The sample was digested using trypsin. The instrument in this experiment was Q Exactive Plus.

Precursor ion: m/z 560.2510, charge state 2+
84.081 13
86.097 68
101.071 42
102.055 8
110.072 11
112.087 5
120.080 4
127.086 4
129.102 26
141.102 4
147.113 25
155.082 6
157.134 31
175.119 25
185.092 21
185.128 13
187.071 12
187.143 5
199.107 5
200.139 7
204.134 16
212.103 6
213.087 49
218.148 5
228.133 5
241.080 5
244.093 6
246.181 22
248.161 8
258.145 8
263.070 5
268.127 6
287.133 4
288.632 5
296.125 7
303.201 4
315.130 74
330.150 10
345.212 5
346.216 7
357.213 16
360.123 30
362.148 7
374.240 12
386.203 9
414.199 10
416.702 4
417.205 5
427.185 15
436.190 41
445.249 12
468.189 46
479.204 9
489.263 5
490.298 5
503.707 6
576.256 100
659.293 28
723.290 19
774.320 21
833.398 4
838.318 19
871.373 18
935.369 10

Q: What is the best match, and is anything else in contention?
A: LAPDM(ox)PGC(cam)SR, 99%

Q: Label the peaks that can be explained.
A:
86.097  imm L/I
112.087  imm R-17
157.134  a(2)
175.119  y(1)
185.128  b(2)
288.632  y(5)(2+)
330.150  y(6)-64(2+)
360.123  int(PDM(ox))
362.148  y(6)(2+)
436.190  y(8)-64(2+)
468.189  y(8)(2+)
479.204  y(4)
503.707  y(9)(2+)
576.256  y(5)
659.293  y(6)-64
723.290  y(6)
774.320  y(7)-64
838.318  y(7)
871.373  y(8)-64
935.369  y(8)

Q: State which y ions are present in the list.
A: y1, y4, y5, y6, y7, y8 and y9.

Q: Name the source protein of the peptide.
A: Laminin subunit beta 2 (LAMB2, A0A8I3Q3S5), residues 87 to 96.

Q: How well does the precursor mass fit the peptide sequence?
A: Calculation gives m/z 560.2497, hence an error of +2.3 ppm.

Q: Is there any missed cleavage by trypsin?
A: Missed sites: 0.